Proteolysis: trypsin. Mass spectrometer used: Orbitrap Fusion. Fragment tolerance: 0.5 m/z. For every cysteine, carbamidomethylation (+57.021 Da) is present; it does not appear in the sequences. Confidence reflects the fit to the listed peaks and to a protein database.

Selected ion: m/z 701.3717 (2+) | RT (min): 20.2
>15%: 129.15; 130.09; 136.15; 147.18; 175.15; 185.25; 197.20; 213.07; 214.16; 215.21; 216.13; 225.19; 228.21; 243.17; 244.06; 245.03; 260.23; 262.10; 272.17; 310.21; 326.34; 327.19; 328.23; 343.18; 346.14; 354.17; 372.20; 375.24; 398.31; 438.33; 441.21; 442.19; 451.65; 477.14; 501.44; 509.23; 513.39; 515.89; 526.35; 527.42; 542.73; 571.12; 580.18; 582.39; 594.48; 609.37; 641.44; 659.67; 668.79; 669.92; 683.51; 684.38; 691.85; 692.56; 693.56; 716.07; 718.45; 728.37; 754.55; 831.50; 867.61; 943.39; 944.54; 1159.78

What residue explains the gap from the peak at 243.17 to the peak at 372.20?
Observed 129.03, residue mass 129.04, matched to glutamate (E).

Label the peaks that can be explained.
147.18 (y1 +K) | 398.31 (y3 +NH) | 513.39 (y4 +D) | 641.44 (y5 +K) | 754.55 (y6 +L) | 867.61 (y7 +L) | 515.89 (y8^2+ +Y) | 1159.78 (y9 +E) | 580.18 (y9^2+) | 243.17 (b2 +EI) | 372.20 (b3 +E) | 129.15 (y1-H2O) | 225.19 (b2-H2O) | 354.17 (b3-H2O) | 215.21 (a2) | 692.56 (prec-H2O^2+) | 136.15 (Imm-Y)

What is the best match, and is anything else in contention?
EIEYLLKDNHK, 99%

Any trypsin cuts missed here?
Missed cleavages: 1; C-terminal to K7.

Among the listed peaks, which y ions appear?
y1, y3, y4, y5, y6, y7, y8 and y9.

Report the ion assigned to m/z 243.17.
That's b2 at m/z 243.17, in other words the first 2 residues (EI), charge 1+.

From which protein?
Dihydrolipoyllysine-residue succinyltransferase component of 2-oxoglutarate dehydrogenase complex (sucB, P57389), residues 114 to 124.